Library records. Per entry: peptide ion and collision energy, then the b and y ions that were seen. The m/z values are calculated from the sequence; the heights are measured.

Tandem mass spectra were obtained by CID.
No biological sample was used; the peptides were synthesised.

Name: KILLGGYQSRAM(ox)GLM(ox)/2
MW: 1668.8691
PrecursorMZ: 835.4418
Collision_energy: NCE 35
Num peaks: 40
242.186 6 b2
279.137 12 y2
336.159 27 y3
355.270 50 b3
373.234 8 b7++
399.186 3 y7++
437.263 6 b8++
463.215 3 y8++
468.354 146 b4
483.194 34 y4
525.376 80 b5
554.231 58 y5
558.830 16 b10++
573.258 19 y10++
582.397 43 b6
594.348 22 b11++
601.768 26 y11++
658.310 53 y12++
667.866 179 b12++
696.377 121 b13++
710.332 79 y6
714.852 81 y13++
745.461 152 b7
752.919 999 b14++
771.394 989 y14++
797.364 194 y7
873.519 106 b8
925.423 114 y8
960.551 55 b9
1088.486 95 y9
1116.652 123 b10
1145.508 189 y10
1187.690 97 b11
1202.529 562 y11
1315.613 227 y12
1334.725 52 b12
1391.746 16 b13
1428.697 146 y13
1504.830 28 b14
1541.781 42 y14

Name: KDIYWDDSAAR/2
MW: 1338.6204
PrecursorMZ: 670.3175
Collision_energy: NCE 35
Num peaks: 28
244.129 151 b2
246.156 25 y2
260.130 6 y5++
317.193 19 y3
353.682 7 b5++
357.213 150 b3
404.225 469 y4
410.683 11 y7++
411.195 12 b6++
468.709 3 b7++
492.215 71 y8++
512.225 14 b8++
519.252 503 y5
520.277 360 b4
547.743 17 b9++
583.262 24 b10++
606.270 49 y10++
634.279 652 y6
706.356 191 b5
820.358 999 y7
821.383 642 b6
936.410 300 b7
983.422 803 y8
1023.442 20 b8
1094.479 51 b9
1096.506 392 y9
1165.516 69 b10
1211.533 643 y10

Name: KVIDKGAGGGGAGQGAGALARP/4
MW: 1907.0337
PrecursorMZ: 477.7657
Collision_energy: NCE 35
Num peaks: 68
171.131 1 b3++
172.108 1 y3++
228.644 8 b4++
228.650 8 y4++
238.150 1 b7+++
257.157 1 b8+++
264.169 5 y5++
272.172 16 y2
276.164 1 b9+++
292.679 12 y6++
292.692 12 b5++
295.171 1 b10+++
314.179 1 b11+++
321.203 1 b6++
328.198 4 y7++
337.858 1 b12+++
341.255 5 b3
343.209 78 y3
356.709 7 y8++
356.721 7 b7++
356.865 7 b13+++
385.232 2 b8++
399.551 17 b14+++
418.558 59 b15+++
420.738 4 y9++
442.237 142 b16+++
442.253 142 b10++
449.249 196 y10++
456.282 65 b4
456.293 65 y4
461.244 82 b17+++
470.764 3 b11++
484.923 62 b18+++
484.927 62 y18+++
506.283 5 b12++
513.278 3 y12++
522.618 115 b19+++
523.269 115 y19+++
527.330 13 y5
534.793 7 b13++
546.297 51 b20+++
560.964 2 y20+++
570.299 6 y14++
584.352 61 y6
584.377 61 b5
593.987 11 y21+++
598.331 999 b21+++
598.810 999 y15++
598.823 999 b14++
627.333 52 b15++
634.329 2 y16++
641.398 3 b6
655.389 4 y7
662.839 37 y17++
662.852 37 b16++
691.363 74 b17++
712.410 6 y8
712.435 6 b7
726.881 98 b18++
726.887 98 y18++
769.457 1 b8
783.423 4 b19++
784.400 4 y19++
826.478 1 b9
840.469 1 y9
883.500 1 b10
897.490 1 y10
1068.580 1 b13

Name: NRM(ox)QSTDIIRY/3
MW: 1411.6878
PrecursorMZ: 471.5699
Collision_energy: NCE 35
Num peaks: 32
136.079 18 b2++
182.081 160 y1
209.597 8 b3++
226.137 22 y3++
271.151 48 b2
273.626 101 b4++
282.679 113 y4++
317.142 351 b5++
338.182 180 y2
340.192 63 y5++
367.666 360 b6++
390.716 159 y6++
418.187 49 b3
425.180 756 b7++
434.232 53 y7++
451.266 999 y3
481.722 530 b8++
498.261 21 y8++
538.264 142 b9++
546.245 133 b4
564.350 397 y4
571.779 40 y9++
616.314 391 b10++
633.277 137 b5
649.830 21 y10++
679.377 764 y5
734.325 65 b6
780.425 241 y6
849.352 102 b7
867.457 26 y7
962.436 11 b8
1075.520 1 b9

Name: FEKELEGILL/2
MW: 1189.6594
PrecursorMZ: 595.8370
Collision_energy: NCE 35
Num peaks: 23
245.186 427 y2
277.118 64 b2
324.174 2 b5++
358.270 9 y3
388.695 4 b6++
405.213 39 b3
415.292 69 y4
417.206 4 b7++
457.781 5 y8++
473.748 254 b8++
522.303 36 y9++
530.290 552 b9++
534.256 24 b4
544.334 98 y5
647.340 124 b5
657.418 16 y6
776.383 232 b6
786.461 22 y7
833.404 40 b7
914.556 141 y8
946.488 999 b8
1043.598 8 y9
1059.572 97 b9